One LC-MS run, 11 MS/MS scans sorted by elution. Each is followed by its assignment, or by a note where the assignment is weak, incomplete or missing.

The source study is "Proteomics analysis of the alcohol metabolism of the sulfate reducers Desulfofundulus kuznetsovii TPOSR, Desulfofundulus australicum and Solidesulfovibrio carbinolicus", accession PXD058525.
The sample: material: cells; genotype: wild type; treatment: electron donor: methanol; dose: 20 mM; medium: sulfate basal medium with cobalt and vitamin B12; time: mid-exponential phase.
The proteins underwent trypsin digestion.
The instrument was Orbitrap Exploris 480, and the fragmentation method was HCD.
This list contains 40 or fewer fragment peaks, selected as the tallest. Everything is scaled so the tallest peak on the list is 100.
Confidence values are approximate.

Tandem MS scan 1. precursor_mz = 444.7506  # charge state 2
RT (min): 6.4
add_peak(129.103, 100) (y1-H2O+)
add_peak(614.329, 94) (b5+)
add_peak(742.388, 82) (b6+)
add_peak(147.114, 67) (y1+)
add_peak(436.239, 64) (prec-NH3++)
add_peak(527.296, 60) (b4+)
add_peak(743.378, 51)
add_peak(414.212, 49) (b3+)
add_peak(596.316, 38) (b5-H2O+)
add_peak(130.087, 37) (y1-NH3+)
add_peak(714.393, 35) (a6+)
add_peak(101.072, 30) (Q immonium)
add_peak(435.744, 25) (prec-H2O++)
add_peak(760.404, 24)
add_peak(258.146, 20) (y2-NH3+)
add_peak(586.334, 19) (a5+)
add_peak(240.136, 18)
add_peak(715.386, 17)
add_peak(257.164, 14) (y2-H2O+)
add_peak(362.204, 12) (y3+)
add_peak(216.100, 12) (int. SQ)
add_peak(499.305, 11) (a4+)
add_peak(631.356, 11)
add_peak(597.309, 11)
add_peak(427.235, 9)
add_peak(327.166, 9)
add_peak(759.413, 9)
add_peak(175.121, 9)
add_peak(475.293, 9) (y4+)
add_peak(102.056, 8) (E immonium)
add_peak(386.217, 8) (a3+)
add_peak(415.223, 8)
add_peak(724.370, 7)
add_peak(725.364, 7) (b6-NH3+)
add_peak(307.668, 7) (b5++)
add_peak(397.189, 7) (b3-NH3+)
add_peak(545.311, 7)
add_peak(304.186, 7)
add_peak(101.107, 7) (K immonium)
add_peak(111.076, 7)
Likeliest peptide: RQELSQK
Estimated confidence: tentative, 60%
Measured neutral mass: 887.487 Da

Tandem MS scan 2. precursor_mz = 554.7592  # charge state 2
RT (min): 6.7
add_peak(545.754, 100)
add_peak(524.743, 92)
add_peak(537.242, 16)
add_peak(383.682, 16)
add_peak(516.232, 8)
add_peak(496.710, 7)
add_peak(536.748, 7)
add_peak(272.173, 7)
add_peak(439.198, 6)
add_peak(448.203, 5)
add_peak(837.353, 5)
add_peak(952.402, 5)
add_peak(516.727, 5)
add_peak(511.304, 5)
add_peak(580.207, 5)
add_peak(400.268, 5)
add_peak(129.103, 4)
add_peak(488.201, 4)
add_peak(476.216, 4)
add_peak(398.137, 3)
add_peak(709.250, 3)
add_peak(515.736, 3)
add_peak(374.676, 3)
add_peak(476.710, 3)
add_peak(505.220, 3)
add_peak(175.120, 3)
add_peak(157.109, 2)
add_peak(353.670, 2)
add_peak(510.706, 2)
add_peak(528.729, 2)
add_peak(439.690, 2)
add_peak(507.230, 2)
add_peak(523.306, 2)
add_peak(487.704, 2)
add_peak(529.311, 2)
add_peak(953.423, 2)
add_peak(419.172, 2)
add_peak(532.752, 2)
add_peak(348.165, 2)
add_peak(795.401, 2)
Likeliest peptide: not identified
Measured neutral mass: 1107.504 Da

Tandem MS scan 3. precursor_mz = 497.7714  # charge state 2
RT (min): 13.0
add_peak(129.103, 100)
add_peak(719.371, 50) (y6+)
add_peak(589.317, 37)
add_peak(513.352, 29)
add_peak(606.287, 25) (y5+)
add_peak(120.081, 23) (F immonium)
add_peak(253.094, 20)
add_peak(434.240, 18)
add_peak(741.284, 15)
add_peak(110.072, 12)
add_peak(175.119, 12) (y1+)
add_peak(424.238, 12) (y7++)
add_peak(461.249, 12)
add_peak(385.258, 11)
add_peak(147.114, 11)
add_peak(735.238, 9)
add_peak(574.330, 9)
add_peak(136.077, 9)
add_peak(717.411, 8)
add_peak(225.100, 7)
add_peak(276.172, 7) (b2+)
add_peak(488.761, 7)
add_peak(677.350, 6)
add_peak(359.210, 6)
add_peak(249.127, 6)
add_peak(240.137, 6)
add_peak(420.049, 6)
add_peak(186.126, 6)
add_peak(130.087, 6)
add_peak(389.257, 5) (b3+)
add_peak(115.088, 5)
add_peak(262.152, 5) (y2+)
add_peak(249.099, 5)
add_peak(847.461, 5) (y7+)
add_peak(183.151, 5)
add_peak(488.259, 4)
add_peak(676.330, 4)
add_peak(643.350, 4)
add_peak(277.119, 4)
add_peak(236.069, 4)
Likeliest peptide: FKLSQESR
Estimated confidence: fairly confident, 85%
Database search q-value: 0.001
Measured neutral mass: 993.528 Da

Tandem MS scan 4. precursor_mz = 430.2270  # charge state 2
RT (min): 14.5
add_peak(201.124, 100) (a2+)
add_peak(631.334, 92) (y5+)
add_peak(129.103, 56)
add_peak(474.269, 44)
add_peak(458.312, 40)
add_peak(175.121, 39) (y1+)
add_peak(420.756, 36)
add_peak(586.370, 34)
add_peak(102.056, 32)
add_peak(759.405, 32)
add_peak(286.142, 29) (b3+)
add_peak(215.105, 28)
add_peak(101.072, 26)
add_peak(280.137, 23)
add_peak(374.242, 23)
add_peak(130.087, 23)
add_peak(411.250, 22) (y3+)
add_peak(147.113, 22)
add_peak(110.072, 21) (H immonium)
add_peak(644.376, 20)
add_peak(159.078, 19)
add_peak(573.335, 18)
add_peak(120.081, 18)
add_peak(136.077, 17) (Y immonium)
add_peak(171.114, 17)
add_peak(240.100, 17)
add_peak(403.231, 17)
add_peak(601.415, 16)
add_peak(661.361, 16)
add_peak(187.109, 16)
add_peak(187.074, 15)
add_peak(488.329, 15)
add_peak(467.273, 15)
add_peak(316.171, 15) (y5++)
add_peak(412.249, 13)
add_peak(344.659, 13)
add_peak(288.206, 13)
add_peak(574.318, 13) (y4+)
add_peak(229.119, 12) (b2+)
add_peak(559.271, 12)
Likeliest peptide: DLGYHVR
Estimated confidence: doubtful, 35%
Measured neutral mass: 858.439 Da

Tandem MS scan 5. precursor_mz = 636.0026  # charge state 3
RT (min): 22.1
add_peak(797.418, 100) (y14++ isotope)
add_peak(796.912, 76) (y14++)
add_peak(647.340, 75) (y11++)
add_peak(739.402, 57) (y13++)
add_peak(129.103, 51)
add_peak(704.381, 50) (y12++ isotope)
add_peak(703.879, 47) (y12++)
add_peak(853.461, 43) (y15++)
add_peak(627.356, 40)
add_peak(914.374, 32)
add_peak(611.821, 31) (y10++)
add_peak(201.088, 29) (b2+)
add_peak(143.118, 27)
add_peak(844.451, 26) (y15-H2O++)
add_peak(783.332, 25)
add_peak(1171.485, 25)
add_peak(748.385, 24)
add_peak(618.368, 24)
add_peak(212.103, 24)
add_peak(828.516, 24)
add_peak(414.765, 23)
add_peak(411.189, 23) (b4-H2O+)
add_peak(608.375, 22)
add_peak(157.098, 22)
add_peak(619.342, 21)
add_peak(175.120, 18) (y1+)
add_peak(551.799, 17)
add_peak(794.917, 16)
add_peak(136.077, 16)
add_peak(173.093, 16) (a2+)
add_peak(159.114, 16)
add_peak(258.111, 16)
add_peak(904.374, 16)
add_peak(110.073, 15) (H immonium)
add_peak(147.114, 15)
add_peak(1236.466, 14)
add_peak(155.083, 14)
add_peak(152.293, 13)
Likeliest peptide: EAIDALAVETAERPHQR
Estimated confidence: fairly confident, 90%
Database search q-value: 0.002
Measured neutral mass: 1904.986 Da

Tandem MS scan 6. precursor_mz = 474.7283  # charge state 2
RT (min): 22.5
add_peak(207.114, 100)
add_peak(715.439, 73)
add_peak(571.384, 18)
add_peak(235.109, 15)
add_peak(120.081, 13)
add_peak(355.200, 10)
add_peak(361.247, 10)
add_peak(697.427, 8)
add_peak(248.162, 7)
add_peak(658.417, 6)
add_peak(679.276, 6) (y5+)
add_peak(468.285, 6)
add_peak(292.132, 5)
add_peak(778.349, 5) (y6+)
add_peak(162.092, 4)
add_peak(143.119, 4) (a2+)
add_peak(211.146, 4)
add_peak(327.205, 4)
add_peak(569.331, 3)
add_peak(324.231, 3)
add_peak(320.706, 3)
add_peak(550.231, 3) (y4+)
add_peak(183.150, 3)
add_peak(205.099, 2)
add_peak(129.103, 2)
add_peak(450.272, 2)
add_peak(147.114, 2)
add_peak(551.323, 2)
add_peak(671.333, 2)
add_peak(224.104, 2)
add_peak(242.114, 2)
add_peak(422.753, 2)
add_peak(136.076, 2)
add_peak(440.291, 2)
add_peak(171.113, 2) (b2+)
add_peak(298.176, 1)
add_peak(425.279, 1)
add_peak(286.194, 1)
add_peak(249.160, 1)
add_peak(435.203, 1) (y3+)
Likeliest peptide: GLVEDMER
Estimated confidence: leaning, 75%
Measured neutral mass: 947.442 Da
Probable co-eluting peptide: SFGSPIITK, charge 2, m/z 475.27; its peaks: y1+ 147.114, b2+ 235.109, y2+ 248.162, b3+ 292.132, y3+ 361.247, y5+ 571.384, y6+ 658.417, y7+ 715.439

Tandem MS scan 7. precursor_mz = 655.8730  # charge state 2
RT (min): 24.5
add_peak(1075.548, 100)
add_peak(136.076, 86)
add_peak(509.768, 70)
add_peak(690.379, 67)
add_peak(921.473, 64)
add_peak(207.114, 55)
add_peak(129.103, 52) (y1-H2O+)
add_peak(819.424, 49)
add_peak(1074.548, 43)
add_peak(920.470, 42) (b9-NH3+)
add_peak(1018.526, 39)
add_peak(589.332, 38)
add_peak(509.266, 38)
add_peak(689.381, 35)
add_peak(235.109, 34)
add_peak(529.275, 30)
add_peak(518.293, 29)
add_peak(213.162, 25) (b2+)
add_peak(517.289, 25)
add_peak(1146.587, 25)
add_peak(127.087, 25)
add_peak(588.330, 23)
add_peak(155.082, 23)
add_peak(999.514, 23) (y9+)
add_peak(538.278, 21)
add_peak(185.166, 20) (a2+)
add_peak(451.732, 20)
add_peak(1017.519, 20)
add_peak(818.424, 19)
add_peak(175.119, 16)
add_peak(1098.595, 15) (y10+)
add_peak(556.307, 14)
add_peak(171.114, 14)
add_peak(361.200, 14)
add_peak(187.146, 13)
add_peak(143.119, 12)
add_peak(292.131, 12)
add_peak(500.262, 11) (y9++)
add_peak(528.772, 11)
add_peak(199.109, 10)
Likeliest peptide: VLVAEDNPVNIK
Estimated confidence: doubtful, 20%
Could also be: VLVAEDNPINVK [doubtful, 10%]
Another sequence also explains some of the peaks.
Measured neutral mass: 1309.731 Da

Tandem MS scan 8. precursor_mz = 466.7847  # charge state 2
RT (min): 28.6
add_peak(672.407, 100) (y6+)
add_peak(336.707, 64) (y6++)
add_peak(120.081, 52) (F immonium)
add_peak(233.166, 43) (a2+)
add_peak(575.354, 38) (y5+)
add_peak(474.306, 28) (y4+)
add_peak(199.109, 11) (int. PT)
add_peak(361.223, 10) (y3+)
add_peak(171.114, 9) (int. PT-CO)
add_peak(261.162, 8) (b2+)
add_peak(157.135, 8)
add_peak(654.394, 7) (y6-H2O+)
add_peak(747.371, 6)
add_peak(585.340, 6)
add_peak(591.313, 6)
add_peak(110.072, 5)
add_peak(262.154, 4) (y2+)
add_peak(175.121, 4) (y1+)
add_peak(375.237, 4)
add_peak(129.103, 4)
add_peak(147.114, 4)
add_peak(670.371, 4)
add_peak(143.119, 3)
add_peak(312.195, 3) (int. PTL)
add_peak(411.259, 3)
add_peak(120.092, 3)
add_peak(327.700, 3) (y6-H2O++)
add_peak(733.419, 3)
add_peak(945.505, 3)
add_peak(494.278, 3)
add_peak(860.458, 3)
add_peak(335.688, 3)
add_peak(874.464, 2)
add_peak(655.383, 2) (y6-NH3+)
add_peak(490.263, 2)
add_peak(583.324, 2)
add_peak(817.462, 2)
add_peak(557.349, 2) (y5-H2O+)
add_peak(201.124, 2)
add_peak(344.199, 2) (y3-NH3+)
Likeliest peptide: LFPTLVSR
Estimated confidence: confident, 98%
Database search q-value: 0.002
Measured neutral mass: 931.555 Da

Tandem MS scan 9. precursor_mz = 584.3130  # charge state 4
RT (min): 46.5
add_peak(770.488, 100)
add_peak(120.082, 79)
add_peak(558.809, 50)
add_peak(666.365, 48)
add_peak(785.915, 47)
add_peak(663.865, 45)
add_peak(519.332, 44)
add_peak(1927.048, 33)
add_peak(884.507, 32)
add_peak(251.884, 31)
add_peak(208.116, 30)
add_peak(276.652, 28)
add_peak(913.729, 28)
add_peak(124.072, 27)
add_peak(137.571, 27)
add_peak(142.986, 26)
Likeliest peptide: no peptide assigned
Measured neutral mass: 2333.223 Da

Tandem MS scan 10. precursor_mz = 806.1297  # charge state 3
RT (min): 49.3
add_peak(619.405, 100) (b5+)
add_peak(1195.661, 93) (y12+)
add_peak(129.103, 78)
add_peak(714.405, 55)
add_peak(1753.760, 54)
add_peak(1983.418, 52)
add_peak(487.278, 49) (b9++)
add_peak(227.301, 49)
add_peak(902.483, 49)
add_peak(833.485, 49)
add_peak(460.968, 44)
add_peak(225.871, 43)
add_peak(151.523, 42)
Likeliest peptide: RIHLVPAADFTPLAEAINALAGR
Estimated confidence: tentative, 60%
Measured neutral mass: 2415.367 Da

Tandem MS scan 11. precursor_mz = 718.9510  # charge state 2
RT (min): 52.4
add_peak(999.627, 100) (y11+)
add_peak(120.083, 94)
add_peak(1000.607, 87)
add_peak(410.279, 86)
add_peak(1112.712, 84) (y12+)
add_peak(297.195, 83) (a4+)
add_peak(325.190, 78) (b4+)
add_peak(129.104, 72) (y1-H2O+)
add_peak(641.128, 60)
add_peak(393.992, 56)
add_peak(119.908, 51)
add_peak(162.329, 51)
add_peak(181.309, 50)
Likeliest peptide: GPGLLGSLLVGLAAAK
Estimated confidence: tentative, 60%
Measured neutral mass: 1435.887 Da